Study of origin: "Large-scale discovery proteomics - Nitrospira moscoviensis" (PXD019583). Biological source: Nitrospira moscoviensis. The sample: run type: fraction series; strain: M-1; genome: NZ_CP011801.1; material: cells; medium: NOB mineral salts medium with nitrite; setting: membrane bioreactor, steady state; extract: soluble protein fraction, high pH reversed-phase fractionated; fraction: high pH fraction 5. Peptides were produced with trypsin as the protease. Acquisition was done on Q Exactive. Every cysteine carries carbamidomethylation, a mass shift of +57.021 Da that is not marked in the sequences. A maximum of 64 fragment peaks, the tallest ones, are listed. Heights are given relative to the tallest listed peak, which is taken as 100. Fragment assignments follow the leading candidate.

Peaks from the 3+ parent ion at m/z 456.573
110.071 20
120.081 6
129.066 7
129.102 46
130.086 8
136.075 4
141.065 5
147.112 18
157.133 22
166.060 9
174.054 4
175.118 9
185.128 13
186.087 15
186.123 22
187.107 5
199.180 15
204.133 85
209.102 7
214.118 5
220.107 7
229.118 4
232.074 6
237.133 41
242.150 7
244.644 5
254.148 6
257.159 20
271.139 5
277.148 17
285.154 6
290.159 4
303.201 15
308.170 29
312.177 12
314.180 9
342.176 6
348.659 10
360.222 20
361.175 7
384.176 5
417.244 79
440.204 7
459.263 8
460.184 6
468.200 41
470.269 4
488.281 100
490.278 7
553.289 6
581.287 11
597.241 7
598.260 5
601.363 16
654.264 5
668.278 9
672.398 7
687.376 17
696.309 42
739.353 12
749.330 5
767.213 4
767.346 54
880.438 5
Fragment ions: 488.281 y6 | 204.133 y2 | 417.244 y5 | 767.346 b7 | 129.102 y1-H2O | 696.309 b6 | 468.200 b4 | 237.133 b2 | 308.170 b3 | 186.123 y2-H2O | 157.133 internal AL-CO | 360.222 y4 | 110.071 imm. H | 147.112 y1 | 601.363 y7 | 303.201 y3 | 186.087 internal AGG | 185.128 internal AL | 739.353 a7 | 581.287 b5 | 348.659 b6^2+ | 130.086 y1-NH3 | 242.150 internal LAG | 440.204 a4 | 129.066 internal AG | 209.102 internal HA | 672.398 y8 | 232.074 internal AC | 460.184 internal ACLD | 553.289 a5 | 285.154 internal AGGV | 214.118 internal GGV | 384.176 b7^2+ | 880.438 b8 | 187.107 y2-NH3 | 749.330 b7-H2O | 244.644 y6^2+ | 271.139 internal GGVG | 229.118 internal LD | 290.159 b3-H2O
Sequence: VHACLDALAGGVGK
Assignment confidence: near certain, 99%
Other possibilities: -
PTMs: only the fixed ones
Elemental formula: C58H98N18O18S
Monoisotopic mass: 1366.7027 Da
Share of listed intensity explained: 80%
Cleavages seen: 12 of 13
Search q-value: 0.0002
Precursor neutral mass: 1366.697 Da
Residues the ladder does not order: V1-H2